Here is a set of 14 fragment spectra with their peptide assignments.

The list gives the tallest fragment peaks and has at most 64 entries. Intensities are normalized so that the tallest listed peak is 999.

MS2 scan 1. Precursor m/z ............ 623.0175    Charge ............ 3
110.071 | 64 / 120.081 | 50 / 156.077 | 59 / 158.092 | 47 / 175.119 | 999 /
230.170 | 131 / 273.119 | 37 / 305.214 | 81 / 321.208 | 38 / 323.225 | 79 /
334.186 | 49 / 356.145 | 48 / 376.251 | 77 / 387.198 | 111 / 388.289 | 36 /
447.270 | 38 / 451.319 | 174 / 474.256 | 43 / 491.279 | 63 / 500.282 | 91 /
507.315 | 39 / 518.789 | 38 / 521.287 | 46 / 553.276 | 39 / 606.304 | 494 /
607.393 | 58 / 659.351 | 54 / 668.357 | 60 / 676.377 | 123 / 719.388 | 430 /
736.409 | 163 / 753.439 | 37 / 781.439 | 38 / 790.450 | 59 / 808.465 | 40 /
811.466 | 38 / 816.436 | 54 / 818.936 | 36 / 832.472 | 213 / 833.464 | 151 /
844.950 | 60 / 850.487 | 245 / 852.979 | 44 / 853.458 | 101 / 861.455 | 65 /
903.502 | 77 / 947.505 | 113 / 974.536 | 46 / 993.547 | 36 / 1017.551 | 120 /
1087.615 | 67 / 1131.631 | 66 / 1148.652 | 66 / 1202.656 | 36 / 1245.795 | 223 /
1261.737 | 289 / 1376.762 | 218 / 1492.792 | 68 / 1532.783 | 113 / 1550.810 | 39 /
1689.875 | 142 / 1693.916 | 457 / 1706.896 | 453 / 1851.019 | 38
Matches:
* (+304.21)-ADDILANPPRLPDR [99%]
Backbone bonds with an ion: 11 of 13
Fragment ions: 158.09 -> y1-NH3, 175.12 -> y1, 273.12 -> y2-NH3, 305.21 -> whole tag, 376.25 -> b1, 387.20 -> y3, 474.26 -> y8-NH3++, 491.28 -> b2, 500.28 -> y4, 606.30 -> b3, 676.38 -> internal PPRLPD, 719.39 -> b4, 736.41 -> y6-NH3, 753.44 -> y6, 832.47 -> b5, 833.46 -> y7-NH3, 850.49 -> y7, 903.50 -> b6, 947.51 -> y8-NH3, 1017.55 -> b7, 1131.63 -> y10-NH3, 1148.65 -> y10, 1261.74 -> y11, 1376.76 -> y12

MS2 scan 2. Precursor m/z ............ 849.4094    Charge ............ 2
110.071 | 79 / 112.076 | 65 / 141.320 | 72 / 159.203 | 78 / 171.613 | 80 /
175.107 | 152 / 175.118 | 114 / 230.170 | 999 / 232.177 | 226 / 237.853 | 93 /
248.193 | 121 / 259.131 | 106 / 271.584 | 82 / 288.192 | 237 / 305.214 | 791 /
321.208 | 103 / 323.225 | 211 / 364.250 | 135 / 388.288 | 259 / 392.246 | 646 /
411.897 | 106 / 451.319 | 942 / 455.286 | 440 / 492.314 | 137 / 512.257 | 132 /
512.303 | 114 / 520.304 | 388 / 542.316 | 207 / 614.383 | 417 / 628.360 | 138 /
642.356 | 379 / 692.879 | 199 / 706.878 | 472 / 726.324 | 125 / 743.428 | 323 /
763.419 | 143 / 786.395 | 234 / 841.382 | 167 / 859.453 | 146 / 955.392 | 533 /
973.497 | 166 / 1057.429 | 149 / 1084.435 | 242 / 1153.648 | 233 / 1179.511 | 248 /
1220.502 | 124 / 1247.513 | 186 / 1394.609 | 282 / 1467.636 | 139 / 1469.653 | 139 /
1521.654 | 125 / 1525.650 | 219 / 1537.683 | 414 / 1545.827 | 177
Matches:
* [+304.2071]-SQGC[+45.9877]NDEYK[+304.2071] [90%]
Fragment ions: 305.21 -> whole tag, 364.25 -> a1, 392.25 -> b1, 451.32 -> y1, 492.31 -> a2, 520.30 -> b2, 614.38 -> y2, 726.32 -> b4, 743.43 -> y3, 955.39 -> b6, 1084.44 -> b7

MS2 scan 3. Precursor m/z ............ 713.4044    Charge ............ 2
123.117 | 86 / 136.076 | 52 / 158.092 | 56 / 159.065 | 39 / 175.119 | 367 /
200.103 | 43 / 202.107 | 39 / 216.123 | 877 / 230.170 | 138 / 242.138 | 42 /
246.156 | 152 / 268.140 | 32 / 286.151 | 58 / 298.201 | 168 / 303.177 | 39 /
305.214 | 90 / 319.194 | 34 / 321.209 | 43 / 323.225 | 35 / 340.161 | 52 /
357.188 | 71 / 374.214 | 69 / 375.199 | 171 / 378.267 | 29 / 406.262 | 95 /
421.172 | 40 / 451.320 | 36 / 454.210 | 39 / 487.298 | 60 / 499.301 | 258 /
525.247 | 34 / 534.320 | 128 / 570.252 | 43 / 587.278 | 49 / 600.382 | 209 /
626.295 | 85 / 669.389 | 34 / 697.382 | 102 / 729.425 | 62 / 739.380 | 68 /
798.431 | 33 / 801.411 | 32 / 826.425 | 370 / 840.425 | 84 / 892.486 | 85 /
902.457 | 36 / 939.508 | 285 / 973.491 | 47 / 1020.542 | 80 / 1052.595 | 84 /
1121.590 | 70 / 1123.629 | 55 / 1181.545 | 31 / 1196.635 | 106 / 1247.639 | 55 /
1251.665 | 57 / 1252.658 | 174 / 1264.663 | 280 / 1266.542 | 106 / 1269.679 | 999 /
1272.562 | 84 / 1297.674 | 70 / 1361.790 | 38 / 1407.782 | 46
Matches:
* (+304.21)-TQYELIAQR [99%]
Backbone bonds with an ion: 8 of 8
Fragment ions: 136.08 -> Imm-Y, 158.09 -> y1-NH3, 175.12 -> y1, 286.15 -> y2-NH3, 303.18 -> y2, 305.21 -> whole tag, 357.19 -> y3-NH3, 374.21 -> y3, 378.27 -> a1, 406.26 -> b1, 421.17 -> internal QYE, 487.30 -> y4, 534.32 -> b2, 600.38 -> y5, 669.39 -> a3, 697.38 -> b3, 729.43 -> y6, 798.43 -> a4, 826.43 -> b4, 892.49 -> y7, 939.51 -> b5, 1020.54 -> y8, 1052.60 -> b6, 1123.63 -> b7

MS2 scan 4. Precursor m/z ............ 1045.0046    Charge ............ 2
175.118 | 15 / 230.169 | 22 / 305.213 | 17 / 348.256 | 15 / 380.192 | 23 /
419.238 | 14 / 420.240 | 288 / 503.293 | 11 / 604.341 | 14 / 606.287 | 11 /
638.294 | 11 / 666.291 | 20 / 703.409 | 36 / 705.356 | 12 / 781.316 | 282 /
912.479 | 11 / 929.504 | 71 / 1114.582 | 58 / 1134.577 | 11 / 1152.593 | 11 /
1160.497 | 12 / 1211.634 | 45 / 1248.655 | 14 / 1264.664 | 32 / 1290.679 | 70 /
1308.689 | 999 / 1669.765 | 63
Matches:
* [+304.2071]-DPC[+45.9877]DPPGQPEVTNITR [90%]
Fragment ions: 175.12 -> y1, 305.21 -> whole tag, 380.19 -> internal PPGQ, 420.24 -> b1, 503.29 -> y4, 604.34 -> y5, 606.29 -> internal PPGQPE, 638.29 -> a3, 666.29 -> b3, 703.41 -> y6, 781.32 -> b4, 912.48 -> y8-NH3, 929.50 -> y8, 1114.58 -> y10, 1160.50 -> b8, 1211.63 -> y11, 1290.68 -> y12-H2O, 1308.69 -> y12, 1669.77 -> y15

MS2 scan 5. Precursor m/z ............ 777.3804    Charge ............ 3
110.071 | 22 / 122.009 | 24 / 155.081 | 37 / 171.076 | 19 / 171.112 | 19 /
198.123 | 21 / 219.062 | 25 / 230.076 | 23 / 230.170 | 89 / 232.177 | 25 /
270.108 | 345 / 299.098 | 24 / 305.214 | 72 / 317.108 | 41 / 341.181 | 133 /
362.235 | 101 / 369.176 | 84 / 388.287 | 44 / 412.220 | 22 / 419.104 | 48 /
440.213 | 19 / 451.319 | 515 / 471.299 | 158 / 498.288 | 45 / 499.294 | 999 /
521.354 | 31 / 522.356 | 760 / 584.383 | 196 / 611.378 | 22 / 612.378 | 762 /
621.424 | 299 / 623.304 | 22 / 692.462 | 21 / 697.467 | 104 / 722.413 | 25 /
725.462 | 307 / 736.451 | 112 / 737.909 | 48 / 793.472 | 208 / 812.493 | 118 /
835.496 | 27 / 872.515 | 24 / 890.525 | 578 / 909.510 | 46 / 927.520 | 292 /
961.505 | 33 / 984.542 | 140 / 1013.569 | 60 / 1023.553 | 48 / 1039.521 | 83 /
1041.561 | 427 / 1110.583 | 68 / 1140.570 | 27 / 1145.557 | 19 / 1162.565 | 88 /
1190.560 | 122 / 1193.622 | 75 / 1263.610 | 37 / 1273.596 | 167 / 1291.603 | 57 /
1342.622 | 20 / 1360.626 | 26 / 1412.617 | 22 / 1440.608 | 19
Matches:
* [+304.2071]-GHIISDGGC[+45.9877]TC[+45.9877]PGDVAK[+304.2071] [90%]
Fragment ions: 110.07 -> Imm-H, 155.08 -> internal PG, 171.11 -> internal VA, 230.08 -> internal DGG, 270.11 -> internal PGD, 305.21 -> whole tag, 317.11 -> internal SDGG, 362.24 -> b1, 369.18 -> internal PGDV, 419.10 -> internal C[+45.9877]PGD, 440.21 -> internal PGDVA, 451.32 -> y1, 471.30 -> a2, 499.29 -> b2, 522.36 -> y2, 584.38 -> a3, 612.38 -> b3, 621.42 -> y3, 697.47 -> a4, 725.46 -> b4, 736.45 -> y4, 793.47 -> y5, 812.49 -> b5, 872.52 -> y6-H2O, 890.53 -> y6, 909.51 -> b6-H2O, 927.52 -> b6, 984.54 -> b7, 1013.57 -> a8, 1023.55 -> b8-H2O, 1039.52 -> y7, 1041.56 -> b8, 1140.57 -> y8, 1162.57 -> a9, 1190.56 -> b9, 1263.61 -> a10, 1273.60 -> b10-H2O, 1291.60 -> b10, 1412.62 -> a11, 1440.61 -> b11

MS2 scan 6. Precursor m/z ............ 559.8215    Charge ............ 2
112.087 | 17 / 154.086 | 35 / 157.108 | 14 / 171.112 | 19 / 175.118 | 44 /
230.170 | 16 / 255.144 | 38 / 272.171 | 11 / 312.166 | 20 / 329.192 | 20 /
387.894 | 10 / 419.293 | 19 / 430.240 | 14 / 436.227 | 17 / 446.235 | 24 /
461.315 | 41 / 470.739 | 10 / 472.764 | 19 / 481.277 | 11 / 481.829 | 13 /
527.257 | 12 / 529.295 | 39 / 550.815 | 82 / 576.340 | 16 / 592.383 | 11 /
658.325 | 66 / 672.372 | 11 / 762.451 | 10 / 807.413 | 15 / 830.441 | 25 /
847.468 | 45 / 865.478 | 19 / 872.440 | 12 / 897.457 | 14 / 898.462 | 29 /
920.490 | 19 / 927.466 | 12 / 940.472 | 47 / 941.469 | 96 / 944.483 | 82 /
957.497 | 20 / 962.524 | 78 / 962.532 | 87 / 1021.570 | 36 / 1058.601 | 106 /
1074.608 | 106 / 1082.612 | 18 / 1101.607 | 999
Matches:
* (+304.21)-RGGNTGPR [99%]
Backbone bonds with an ion: 5 of 7
Fragment ions: 112.09 -> Imm-R-NH3, 157.11 -> y1-H2O, 175.12 -> y1, 255.14 -> y2-NH3, 272.17 -> y2, 312.17 -> y3-NH3, 329.19 -> y3, 430.24 -> y4, 461.32 -> b1, 472.76 -> b7++, 527.26 -> y5-NH3, 550.82 -> precursor-H2O++, 658.33 -> y7, 672.37 -> b4-NH3, 830.44 -> b6-NH3, 847.47 -> b6

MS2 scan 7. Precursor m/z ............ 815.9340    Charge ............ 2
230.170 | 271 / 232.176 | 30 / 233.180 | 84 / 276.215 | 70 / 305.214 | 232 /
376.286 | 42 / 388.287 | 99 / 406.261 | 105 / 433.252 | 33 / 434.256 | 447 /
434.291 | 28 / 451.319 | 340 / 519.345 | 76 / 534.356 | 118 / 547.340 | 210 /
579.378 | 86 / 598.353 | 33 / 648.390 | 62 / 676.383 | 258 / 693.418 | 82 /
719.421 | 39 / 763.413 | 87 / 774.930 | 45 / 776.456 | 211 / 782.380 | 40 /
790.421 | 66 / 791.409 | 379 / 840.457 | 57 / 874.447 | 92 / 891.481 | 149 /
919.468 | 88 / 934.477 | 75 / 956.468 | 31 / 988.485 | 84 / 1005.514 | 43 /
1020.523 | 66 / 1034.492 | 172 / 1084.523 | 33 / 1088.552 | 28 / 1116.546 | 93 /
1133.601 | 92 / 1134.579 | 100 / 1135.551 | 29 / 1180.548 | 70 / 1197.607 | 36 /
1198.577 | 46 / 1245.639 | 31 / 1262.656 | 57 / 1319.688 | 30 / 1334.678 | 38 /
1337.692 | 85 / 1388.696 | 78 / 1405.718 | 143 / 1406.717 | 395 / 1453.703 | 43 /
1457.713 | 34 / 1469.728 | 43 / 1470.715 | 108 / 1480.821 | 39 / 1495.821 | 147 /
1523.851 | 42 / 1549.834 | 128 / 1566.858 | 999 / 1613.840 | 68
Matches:
* (+304.21)-ELEDM(+15.99)NQK(+304.21) [99%]
Backbone bonds with an ion: 7 of 7
Fragment ions: 305.21 -> whole tag, 406.26 -> a1, 434.26 -> b1, 434.29 -> y1-NH3, 451.32 -> y1, 519.35 -> a2, 547.34 -> b2, 579.38 -> y2, 648.39 -> a3, 676.38 -> b3, 693.42 -> y3, 763.41 -> a4, 776.46 -> y4-CH4SO, 791.41 -> b4, 840.46 -> y4, 874.45 -> b5-CH4SO, 891.48 -> y5-CH4SO, 988.49 -> b6-CH4SO, 1020.52 -> y6-CH4SO, 1084.52 -> y6, 1116.55 -> b7-CH4SO, 1180.55 -> b7, 1197.61 -> y7

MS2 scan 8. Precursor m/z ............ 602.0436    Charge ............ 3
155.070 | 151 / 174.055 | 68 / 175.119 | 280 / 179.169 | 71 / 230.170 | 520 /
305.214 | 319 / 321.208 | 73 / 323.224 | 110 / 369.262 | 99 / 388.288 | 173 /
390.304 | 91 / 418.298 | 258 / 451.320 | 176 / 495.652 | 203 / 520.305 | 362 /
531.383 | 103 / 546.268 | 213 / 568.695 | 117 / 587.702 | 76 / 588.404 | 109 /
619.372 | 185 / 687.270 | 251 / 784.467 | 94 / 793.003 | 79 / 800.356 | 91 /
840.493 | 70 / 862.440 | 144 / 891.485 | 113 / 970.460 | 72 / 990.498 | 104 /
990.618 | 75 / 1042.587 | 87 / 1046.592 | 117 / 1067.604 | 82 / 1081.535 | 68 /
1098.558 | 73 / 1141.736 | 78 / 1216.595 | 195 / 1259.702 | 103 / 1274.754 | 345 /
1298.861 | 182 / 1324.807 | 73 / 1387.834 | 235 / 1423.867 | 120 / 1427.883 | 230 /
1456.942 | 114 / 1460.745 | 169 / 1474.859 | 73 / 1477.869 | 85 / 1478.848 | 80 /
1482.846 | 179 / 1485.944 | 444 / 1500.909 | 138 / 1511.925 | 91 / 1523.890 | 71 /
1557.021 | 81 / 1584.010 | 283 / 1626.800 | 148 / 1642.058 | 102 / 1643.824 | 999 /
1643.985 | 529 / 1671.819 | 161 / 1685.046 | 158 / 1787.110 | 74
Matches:
* (+304.21)-K(+304.21)K(+304.21)EWVTT [85%]
* none of these [15%]
Backbone bonds with an ion: 4 of 6
Fragment ions: 305.21 -> whole tag, 369.26 -> b1++, 1067.60 -> y6, 1298.86 -> b3, 1584.01 -> b5, 1685.05 -> b6

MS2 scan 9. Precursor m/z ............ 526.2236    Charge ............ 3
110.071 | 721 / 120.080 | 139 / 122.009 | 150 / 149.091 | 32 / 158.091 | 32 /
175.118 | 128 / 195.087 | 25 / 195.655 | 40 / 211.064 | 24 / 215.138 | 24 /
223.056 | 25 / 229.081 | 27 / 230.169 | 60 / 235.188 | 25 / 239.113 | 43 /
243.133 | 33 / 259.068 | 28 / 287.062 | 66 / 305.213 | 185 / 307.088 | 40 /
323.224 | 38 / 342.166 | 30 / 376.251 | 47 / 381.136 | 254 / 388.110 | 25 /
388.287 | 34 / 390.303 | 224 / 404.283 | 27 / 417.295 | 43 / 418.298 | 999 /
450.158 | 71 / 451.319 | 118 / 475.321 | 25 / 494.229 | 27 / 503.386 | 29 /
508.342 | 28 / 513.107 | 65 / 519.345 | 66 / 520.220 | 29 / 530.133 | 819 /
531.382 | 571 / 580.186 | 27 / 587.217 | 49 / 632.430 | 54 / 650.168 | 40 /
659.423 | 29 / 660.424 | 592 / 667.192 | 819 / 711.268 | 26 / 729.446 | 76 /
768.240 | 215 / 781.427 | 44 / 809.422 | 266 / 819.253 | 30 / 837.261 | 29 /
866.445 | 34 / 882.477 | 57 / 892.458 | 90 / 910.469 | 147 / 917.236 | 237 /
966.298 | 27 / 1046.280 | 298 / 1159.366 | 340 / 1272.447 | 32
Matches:
* [+304.2071]-IIEC[+45.9877]THC[+45.9877]GC[+45.9877]R [90%]
Fragment ions: 110.07 -> Imm-H, 158.09 -> y1-NH3, 175.12 -> y1, 215.14 -> internal IE-CO, 239.11 -> internal TH, 243.13 -> internal IE, 259.07 -> internal HC[+45.9877]-CO, 287.06 -> internal HC[+45.9877], 305.21 -> whole tag, 307.09 -> y2-NH3, 381.14 -> y3, 388.11 -> internal C[+45.9877]TH, 390.30 -> a1, 418.30 -> b1, 503.39 -> a2, 513.11 -> y4-NH3, 520.22 -> precursor-H2O+++, 530.13 -> y4, 531.38 -> b2, 580.19 -> y9++, 632.43 -> a3, 650.17 -> y5-NH3, 660.42 -> b3, 667.19 -> y5, 768.24 -> y6, 781.43 -> a4, 809.42 -> b4, 882.48 -> a5, 892.46 -> b5-H2O, 910.47 -> b5, 917.24 -> y7, 1046.28 -> y8, 1159.37 -> y9

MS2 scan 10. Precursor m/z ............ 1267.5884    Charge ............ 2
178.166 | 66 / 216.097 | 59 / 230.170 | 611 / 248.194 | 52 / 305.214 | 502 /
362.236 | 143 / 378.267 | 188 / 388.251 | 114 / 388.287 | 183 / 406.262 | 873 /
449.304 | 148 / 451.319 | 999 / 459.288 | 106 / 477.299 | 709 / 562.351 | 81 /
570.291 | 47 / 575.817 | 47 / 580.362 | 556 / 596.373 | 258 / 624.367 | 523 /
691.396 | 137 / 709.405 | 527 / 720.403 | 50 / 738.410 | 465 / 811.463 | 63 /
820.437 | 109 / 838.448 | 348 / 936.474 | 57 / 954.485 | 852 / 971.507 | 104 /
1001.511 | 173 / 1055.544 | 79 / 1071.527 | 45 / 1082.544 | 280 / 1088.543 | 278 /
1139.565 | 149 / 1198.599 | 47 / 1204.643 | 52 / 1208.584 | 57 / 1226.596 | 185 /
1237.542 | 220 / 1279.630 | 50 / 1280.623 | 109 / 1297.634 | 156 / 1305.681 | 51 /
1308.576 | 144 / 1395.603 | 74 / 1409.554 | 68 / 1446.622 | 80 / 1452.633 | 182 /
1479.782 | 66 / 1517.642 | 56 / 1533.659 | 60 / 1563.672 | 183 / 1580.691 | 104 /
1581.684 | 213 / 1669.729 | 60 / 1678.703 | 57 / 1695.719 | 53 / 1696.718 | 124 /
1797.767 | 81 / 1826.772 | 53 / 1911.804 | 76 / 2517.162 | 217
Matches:
* [+304.2071]-TAFNTDQGSAC[+45.9877]SYEEEK[+304.2071] [90%]
Fragment ions: 216.10 -> internal NT, 305.21 -> whole tag, 378.27 -> a1, 406.26 -> b1, 449.30 -> a2, 451.32 -> y1, 459.29 -> b2-H2O, 477.30 -> b2, 562.35 -> y2-H2O, 580.36 -> y2, 596.37 -> a3, 624.37 -> b3, 691.40 -> y3-H2O, 709.41 -> y3, 720.40 -> b4-H2O, 738.41 -> b4, 820.44 -> y4-H2O, 838.45 -> y4, 936.47 -> b6-H2O, 954.49 -> b6, 1001.51 -> y5, 1082.54 -> b7, 1088.54 -> y6, 1139.57 -> b8, 1198.60 -> a9, 1208.58 -> b9-H2O, 1226.60 -> b9, 1237.54 -> y7, 1279.63 -> b10-H2O, 1297.63 -> b10, 1308.58 -> y8, 1395.60 -> y9, 1446.62 -> b11, 1452.63 -> y10, 1533.66 -> b12, 1563.67 -> y11-NH3, 1580.69 -> y11, 1678.70 -> b13-H2O, 1695.72 -> y12, 1696.72 -> b13

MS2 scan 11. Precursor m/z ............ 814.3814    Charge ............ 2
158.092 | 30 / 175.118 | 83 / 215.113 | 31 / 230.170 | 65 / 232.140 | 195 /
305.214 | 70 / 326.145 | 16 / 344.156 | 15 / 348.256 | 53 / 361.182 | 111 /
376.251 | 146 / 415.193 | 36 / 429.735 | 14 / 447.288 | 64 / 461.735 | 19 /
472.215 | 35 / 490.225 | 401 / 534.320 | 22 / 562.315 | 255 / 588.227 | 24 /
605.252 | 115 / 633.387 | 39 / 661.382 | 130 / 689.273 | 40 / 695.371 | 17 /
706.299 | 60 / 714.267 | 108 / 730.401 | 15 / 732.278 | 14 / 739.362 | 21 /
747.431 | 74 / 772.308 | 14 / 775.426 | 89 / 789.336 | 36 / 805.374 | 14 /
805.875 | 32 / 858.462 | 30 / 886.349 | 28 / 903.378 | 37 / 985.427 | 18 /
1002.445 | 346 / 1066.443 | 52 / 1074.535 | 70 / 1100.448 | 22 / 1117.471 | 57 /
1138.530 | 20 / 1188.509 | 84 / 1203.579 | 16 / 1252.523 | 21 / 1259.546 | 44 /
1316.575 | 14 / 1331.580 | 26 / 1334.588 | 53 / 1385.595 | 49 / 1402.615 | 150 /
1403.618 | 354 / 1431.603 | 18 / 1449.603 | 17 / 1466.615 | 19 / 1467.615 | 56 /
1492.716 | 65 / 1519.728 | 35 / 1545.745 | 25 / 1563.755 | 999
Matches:
* (+304.21)-AADVNM(+15.99)TDEEGR [99%]
Backbone bonds with an ion: 11 of 11
Fragment ions: 158.09 -> y1-NH3, 175.12 -> y1, 215.11 -> y2-NH3, 232.14 -> y2, 305.21 -> whole tag, 344.16 -> y3-NH3, 348.26 -> a1, 361.18 -> y3, 376.25 -> b1, 447.29 -> b2, 472.22 -> y4-H2O, 490.23 -> y4, 534.32 -> a3, 562.32 -> b3, 588.23 -> y5-NH3, 605.25 -> y5, 633.39 -> a4, 661.38 -> b4, 689.27 -> y6-NH3, 706.30 -> y6, 747.43 -> a5, 775.43 -> b5, 789.34 -> y7-CH4SO, 805.37 -> precursor-H2O++, 858.46 -> b6-CH4SO, 903.38 -> y8-CH4SO, 1002.45 -> y9-CH4SO, 1066.44 -> y9, 1074.54 -> b8-CH4SO, 1117.47 -> y10-CH4SO, 1138.53 -> b8, 1188.51 -> y11-CH4SO, 1203.58 -> b9-CH4SO

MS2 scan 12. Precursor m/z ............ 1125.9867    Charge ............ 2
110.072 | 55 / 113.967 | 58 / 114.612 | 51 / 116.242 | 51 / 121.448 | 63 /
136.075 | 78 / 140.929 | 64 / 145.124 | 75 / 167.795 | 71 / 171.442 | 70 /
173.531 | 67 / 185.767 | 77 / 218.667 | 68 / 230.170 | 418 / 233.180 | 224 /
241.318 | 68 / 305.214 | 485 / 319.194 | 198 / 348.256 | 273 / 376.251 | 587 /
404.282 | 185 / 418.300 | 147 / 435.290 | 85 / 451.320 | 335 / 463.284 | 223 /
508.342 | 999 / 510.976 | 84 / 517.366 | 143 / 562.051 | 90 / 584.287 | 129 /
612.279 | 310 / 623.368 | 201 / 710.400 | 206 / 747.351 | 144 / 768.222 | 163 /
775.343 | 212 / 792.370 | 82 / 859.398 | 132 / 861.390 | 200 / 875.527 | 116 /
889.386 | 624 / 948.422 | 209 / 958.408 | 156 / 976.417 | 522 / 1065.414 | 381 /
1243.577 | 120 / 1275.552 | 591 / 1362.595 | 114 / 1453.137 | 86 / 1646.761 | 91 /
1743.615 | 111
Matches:
* [+304.2071]-ASC[+45.9877]YNSPLGC[+45.9877]C[+45.9877]SDGK[+304.2071] [90%]
Fragment ions: 136.08 -> Imm-Y, 305.21 -> whole tag, 348.26 -> a1, 376.25 -> b1, 435.29 -> a2, 451.32 -> y1, 463.28 -> b2, 508.34 -> y2, 584.29 -> a3, 612.28 -> b3, 623.37 -> y3, 710.40 -> y4, 747.35 -> a4, 775.34 -> b4, 859.40 -> y5, 861.39 -> a5, 889.39 -> b5, 948.42 -> a6, 958.41 -> b6-H2O, 976.42 -> b6, 1065.41 -> y7, 1243.58 -> b9, 1275.55 -> y9, 1362.60 -> y10, 1743.62 -> b13

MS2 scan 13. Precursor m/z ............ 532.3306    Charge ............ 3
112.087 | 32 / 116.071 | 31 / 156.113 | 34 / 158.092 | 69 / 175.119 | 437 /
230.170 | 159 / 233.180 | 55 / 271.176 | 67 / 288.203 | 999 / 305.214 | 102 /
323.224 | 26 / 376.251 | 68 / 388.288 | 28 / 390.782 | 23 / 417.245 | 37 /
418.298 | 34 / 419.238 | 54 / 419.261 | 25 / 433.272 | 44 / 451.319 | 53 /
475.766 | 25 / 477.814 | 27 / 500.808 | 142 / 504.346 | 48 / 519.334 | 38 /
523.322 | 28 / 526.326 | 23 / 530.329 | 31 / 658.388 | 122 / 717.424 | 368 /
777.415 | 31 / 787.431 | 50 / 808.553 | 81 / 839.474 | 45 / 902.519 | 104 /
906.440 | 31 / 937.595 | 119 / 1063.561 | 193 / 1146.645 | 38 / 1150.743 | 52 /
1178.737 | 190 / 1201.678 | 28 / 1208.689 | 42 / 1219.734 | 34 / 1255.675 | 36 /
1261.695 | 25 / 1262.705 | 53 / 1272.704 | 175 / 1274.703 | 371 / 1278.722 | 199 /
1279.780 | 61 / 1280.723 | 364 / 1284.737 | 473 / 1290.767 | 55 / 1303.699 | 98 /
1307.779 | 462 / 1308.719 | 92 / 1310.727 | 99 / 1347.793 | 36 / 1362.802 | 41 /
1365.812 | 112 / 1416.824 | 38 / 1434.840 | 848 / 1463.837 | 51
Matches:
* (+304.21)-AK(+304.21)EQLEIR [99%]
Backbone bonds with an ion: 7 of 7
Fragment ions: 112.09 -> Imm-R-NH3, 158.09 -> y1-NH3, 175.12 -> y1, 271.18 -> y2-NH3, 288.20 -> y2, 305.21 -> whole tag, 376.25 -> b1, 417.25 -> y3, 526.33 -> precursor-H2O+++, 530.33 -> y4, 658.39 -> y5, 787.43 -> y6, 808.55 -> b2, 937.60 -> b3, 1150.74 -> a5, 1178.74 -> b5, 1219.73 -> y7, 1279.78 -> a6, 1307.78 -> b6

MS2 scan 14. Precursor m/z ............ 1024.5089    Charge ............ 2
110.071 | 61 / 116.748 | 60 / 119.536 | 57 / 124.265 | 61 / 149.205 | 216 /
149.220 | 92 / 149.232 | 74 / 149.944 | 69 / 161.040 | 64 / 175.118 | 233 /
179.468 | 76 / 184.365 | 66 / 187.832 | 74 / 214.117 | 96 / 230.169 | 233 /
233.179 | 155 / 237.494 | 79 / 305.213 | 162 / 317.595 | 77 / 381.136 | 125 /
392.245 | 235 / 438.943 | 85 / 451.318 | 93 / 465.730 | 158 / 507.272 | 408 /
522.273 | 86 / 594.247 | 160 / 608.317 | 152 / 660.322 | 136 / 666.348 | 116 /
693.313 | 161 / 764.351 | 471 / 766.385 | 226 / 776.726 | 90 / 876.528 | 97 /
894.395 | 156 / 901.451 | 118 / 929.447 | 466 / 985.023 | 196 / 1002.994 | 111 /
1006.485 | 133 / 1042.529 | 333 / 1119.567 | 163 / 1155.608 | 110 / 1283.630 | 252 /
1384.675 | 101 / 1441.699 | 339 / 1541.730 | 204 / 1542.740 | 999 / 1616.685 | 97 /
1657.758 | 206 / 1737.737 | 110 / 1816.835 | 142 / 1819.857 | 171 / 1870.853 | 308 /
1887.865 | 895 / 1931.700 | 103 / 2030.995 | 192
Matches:
* [+304.2071]-SDTGTYIIEAVNVC[+45.9877]GR [90%]
Fragment ions: 175.12 -> y1, 305.21 -> whole tag, 381.14 -> y3, 392.25 -> b1, 507.27 -> b2, 594.25 -> y5, 608.32 -> b3, 693.31 -> y6, 764.35 -> y7, 766.39 -> b5, 901.45 -> a6, 929.45 -> b6, 1006.49 -> y9, 1042.53 -> b7, 1119.57 -> y10, 1155.61 -> b8, 1541.73 -> y14

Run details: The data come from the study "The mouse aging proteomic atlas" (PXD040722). The sample was prepared from Mus musculus. Protease used: trypsin. The instrument used was Orbitrap Fusion Lumos.